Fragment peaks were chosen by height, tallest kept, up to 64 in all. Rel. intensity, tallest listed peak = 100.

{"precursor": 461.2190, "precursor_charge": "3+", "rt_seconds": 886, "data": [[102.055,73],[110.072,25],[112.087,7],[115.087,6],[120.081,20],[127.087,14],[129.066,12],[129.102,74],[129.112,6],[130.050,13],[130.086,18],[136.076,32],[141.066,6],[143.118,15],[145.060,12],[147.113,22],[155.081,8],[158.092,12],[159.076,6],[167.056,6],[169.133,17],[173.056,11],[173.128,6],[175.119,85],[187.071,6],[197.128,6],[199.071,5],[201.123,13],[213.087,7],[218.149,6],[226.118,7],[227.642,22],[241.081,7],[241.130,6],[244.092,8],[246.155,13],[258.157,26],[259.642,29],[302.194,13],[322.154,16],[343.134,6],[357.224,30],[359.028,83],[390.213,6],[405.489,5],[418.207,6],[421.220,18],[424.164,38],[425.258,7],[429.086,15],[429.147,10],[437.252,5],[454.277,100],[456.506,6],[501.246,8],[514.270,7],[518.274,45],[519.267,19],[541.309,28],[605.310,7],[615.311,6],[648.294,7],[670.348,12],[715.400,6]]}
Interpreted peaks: y1 = 175.119, y2 = 322.154, y3 = 421.220, y4 = 518.274, y4^2 = 259.642, y5 = 605.310, b3 = 390.213, b5 = 648.294, y1-17 = 158.092, y3-64 = 357.224, y4-64 = 454.277, y4-64^2 = 227.642, y5-64 = 541.309, y6-64 = 670.348, b2-18 = 258.157, b4-18 = 501.246, Imm-E = 102.055, Imm-R-17 = 112.087, Imm-F = 120.081, Imm-R = 129.112
Possible peptides:
* KFNEEESPVM[+15.9949]R [firm]
Modifications: oxidation on M10 | Calculated mass: 1380.6344 Da | Backbone bonds with an ion: 7 of 10

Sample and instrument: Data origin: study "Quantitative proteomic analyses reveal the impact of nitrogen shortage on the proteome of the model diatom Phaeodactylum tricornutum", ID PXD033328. Source organism: Phaeodactylum tricornutum. Experimental condition: strain: Pt1 CCMP2561; material: cells; time: 7 days. The digestion used trypsin. Fragment spectra were generated by HCD and measured on Q Exactive HF.